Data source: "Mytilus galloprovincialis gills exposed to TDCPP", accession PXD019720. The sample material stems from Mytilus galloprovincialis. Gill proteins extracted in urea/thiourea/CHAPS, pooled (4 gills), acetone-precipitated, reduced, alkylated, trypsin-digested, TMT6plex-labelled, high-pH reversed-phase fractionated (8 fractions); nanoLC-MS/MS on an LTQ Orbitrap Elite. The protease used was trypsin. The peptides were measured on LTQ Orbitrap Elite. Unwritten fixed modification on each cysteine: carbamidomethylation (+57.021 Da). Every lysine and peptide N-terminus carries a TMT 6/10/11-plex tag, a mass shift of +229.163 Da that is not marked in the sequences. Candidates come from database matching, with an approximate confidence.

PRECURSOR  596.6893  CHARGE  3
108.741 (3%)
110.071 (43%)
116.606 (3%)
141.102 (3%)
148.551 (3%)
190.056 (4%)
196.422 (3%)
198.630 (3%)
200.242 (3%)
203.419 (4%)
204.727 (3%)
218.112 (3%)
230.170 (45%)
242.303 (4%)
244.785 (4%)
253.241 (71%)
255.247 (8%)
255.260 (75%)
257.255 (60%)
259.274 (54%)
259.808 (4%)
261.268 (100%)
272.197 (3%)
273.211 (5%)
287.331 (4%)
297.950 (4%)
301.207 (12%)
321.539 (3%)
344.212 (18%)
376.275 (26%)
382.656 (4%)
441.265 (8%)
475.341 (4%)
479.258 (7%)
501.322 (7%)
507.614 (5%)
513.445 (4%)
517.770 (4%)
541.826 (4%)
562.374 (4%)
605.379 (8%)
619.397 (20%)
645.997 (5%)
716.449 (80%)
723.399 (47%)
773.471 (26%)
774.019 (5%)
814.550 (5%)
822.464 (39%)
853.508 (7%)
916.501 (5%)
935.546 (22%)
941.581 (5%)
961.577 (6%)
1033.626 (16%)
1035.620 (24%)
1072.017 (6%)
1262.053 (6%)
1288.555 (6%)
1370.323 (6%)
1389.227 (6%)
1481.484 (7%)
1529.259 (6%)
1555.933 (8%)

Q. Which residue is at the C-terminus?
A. Lysine, K.

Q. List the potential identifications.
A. NPPGQVIHPGSVK (99%)

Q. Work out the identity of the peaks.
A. {"y1": 376.275, "y2": 475.341, "y3": 562.374, "y4": 619.397, "y5": 716.449, "y6": 853.508, "b1": 344.212, "b2": 441.265, "b5": 723.399, "b6": 822.464, "b7": 935.546, "internal PPGQV": 479.258, "immonium H": 110.071, "whole tag": 230.170}

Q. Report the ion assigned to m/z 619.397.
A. Identity of m/z 619.397: y4 - the last 4 residues (GSVK), charge 1+.

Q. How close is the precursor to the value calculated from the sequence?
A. Expected m/z 596.6893; deviation +0.1 ppm.

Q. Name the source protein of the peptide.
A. DnaJ homolog subfamily A member 2 (MGAL_10B049415, A0A8B6CJG7), residues 254 to 266.